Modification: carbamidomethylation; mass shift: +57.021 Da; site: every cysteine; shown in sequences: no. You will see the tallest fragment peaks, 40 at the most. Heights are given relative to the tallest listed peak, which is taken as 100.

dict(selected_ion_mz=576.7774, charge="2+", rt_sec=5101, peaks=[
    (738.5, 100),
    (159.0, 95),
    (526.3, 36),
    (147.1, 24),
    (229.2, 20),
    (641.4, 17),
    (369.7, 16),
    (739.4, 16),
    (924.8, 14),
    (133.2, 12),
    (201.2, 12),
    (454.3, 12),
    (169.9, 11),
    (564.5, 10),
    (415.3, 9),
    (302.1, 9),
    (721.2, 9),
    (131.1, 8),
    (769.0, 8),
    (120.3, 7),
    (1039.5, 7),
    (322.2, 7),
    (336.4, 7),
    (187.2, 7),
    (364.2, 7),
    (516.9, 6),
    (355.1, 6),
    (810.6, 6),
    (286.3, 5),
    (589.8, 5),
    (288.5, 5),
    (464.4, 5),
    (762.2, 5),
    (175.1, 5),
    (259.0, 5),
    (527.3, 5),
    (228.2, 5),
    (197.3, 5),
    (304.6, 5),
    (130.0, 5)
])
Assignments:
120.3: immonium F
159.0: immonium W
175.1: y1
201.2: a2
229.2: b2
322.2: y2
369.7: y6 2+
415.3: b3
526.3: y4
527.3: y4 13C
641.4: y5
738.5: y6
739.4: y6 13C
1039.5: y8
Proposed peptides: {"IDWPDGFFR": "99%"}
Elemental formula: C56H73N13O14
Precursor error: +0.2 ppm
Backbone bonds with an ion: 7 of 8
Protein: Phosphoribosylamine--glycine ligase (purD, A0AAX3WDQ7)
Location: 410-418
Observed mass: 1151.540 Da
Residues the ladder does not order: G6-F7

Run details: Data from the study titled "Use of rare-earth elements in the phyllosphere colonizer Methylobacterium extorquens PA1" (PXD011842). The origin of the sample is Methylorubrum extorquens PA1. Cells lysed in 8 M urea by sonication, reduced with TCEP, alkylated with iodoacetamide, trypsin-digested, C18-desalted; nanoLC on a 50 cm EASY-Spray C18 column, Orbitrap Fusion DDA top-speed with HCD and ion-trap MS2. Sample conditions: strain: PA1; material: bacterial cells. Enzymatic digestion was performed using trypsin. MS/MS on Orbitrap Fusion, fragmentation by HCD. The fragment scans are low resolution (about ±0.5 m/z).